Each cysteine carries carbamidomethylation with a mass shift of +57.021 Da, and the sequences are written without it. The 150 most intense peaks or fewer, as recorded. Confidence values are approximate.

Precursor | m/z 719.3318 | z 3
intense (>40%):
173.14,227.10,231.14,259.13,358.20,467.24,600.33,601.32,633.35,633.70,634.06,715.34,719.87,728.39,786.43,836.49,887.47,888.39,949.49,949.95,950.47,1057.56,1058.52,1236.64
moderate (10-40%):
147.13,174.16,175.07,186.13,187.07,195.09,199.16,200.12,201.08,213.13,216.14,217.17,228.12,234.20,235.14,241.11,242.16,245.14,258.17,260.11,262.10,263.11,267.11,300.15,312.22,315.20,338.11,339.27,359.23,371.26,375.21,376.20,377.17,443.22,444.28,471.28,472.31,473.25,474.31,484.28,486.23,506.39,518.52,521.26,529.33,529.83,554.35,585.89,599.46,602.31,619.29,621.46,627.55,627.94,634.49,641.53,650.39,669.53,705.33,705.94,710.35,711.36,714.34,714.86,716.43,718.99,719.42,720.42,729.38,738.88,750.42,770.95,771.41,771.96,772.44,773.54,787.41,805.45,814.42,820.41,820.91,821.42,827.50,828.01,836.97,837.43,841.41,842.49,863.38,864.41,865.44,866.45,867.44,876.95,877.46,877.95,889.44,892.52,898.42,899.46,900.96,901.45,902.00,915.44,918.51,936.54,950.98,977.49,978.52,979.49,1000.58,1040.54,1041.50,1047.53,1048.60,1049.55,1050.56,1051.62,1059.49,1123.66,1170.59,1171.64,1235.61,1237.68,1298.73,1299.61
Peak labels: 312.22 [y2]; 472.31 [y3]; 600.33 [y4]; 715.34 [y5]; 358.20 [y5++]; 786.43 [y6]; 887.47 [y7]; 1000.58 [y8]; 1057.56 [y9]; 529.33 [y9++]; 1170.59 [y10]; 585.89 [y10++]; 1298.73 [y11]; 770.95 [y13++]; 836.49 [y14++]; 900.96 [y15++]; 949.49 [y16++]; 633.70 [y16+++]; 259.13 [b2]; 241.11 [b2-H2O]; 467.24 [b4-H2O]; 711.36 [b6-H2O]; 231.14 [a2]; 716.43 [y5 13C]; 787.41 [y6 13C]; 888.39 [y7 13C]; 1058.52 [y9 13C]; 1171.64 [y10 13C]; 1299.61 [y11 13C]
Assignment: EEPEMLEQLGLTADQCHR
Estimated confidence: 0.99
Other contenders: -
Mods: only the fixed ones
Molecular formula: C88H142N26O33S2
Error: +2.9 ppm
Intensity explained: 31%
Backbone bonds with an ion: 14 of 17
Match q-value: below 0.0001
From protein: 2-amino-3,7-dideoxy-D-threo-hept-6-ulosonate synthase (aroA', A9A236)
Position in protein: 115-132
Protein's organism: Nitrosopumilus maritimus
Neutral mass: 2154.974 Da
Order taken from the database: L6-E7, H17-R18

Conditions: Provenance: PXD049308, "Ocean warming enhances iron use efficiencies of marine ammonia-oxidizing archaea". Source organism: Nitrosopumilus maritimus SCM1. Conditions of this sample: strain: SCM1; material: whole cells; medium: trace metal clean medium with 1 mM ammonia. Digested with trypsin. MS used: Orbitrap Fusion. Fragment masses are of low resolution, good to about 0.5 m/z.